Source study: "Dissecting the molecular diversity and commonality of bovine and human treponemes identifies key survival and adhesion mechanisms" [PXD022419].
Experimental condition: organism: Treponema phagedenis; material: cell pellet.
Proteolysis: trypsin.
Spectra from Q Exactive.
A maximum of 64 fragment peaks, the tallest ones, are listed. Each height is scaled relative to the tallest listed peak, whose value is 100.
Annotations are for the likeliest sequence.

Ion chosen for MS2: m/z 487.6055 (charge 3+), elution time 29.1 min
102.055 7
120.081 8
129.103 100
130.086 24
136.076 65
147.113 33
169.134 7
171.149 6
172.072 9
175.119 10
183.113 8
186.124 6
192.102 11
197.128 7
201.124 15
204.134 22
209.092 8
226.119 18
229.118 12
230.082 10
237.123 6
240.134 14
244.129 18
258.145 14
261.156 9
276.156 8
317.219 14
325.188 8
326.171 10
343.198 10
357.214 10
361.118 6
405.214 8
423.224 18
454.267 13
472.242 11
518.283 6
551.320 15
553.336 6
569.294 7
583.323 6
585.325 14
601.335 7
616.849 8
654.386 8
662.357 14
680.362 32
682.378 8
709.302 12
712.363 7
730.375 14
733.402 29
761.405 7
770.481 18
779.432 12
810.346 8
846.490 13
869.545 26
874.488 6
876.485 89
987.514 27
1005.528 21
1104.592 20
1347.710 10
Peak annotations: {"imm. E": 102.055, "imm. F": 120.081, "y1-H2O": 129.103, "y1-NH3": 130.086, "y1": 147.113, "internal PV-CO": 169.134, "internal PV": 197.128, "a2": 201.124, "b2": 229.118, "internal DK": 244.129, "y2-H2O": 258.145, "y2": 276.156, "internal VEP": 326.171, "internal DKV": 343.198, "b3": 357.214, "y3-H2O": 405.214, "y3": 423.224, "internal KVEP": 454.267, "internal DKVE": 472.242, "y4": 551.320, "b5": 585.325, "internal PVEKF": 601.335, "y10^2+": 616.849, "a6": 654.386, "y5-H2O": 662.357, "y5": 680.362, "b6": 682.378, "internal PVEKFE": 730.375, "y6": 779.432, "y7": 876.485, "y8-H2O": 987.514, "y8": 1005.528, "y9": 1104.592, "y11": 1347.710}
Best candidate: IDKVEPVEKFEK
Confidence: 99%
Modified residues: none | Elemental formula: C67H109N15O21 | Monoisotopic mass: 1459.7922 Da | Precursor mass error: +1.7 ppm | Matched intensity: 62% | Bond coverage: 11 of 11 | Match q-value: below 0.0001 | Protein: AMP-binding enzyme (FUT82_16200, A0A0B7GZZ9)